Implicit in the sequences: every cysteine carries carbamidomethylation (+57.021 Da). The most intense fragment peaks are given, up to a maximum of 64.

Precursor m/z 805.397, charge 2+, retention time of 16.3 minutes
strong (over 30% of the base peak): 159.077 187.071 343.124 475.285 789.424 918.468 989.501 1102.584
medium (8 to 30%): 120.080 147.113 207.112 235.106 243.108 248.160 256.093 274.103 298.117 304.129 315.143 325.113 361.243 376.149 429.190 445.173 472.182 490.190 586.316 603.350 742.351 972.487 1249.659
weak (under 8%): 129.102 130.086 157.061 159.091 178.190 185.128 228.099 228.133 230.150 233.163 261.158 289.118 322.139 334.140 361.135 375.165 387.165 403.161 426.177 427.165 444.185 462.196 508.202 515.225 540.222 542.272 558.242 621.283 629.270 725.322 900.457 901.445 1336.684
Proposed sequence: DASSFLAEWQNITK 99%
Monoisotopic mass: 1608.7784 Da; Cleavages seen: 12 of 13; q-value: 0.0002; Residues the ladder does not order: D1-A2
Fragment ions: imm. F at 120.080, y1-H2O at 129.102, y1-NH3 at 130.086, y1 at 147.113, a2 at 159.077, imm. W at 159.091, internal LA at 185.128, b2 at 187.071, internal SF-CO at 207.112, internal NI at 228.133, y2-H2O at 230.150, internal FL-CO at 233.163, internal SF at 235.106, internal QN at 243.108, y2 at 248.160, b3-H2O at 256.093, internal FL at 261.158, b3 at 274.103, internal SSF-H2O at 304.129, internal WQ at 315.143, internal SSF at 322.139, b4-H2O at 343.124, b4 at 361.135, y3 at 361.243, internal AEW at 387.165, internal EWQ-H2O at 426.177, internal WQN at 429.190, internal EWQ at 444.185, y4 at 475.285, b5-H2O at 490.190, b5 at 508.202, internal AEWQ at 515.225, internal WQNI at 542.272, y5-NH3 at 586.316, y5 at 603.350, b6 at 621.283, y6 at 789.424, y7-H2O at 900.457, y7-NH3 at 901.445, y7 at 918.468, y8 at 989.501, y9 at 1102.584, y10 at 1249.659, y11 at 1336.684

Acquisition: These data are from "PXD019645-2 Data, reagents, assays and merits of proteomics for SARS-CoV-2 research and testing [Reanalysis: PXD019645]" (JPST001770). Proteins were subjected to digestion with trypsin. MS instrument: Orbitrap Fusion Lumos.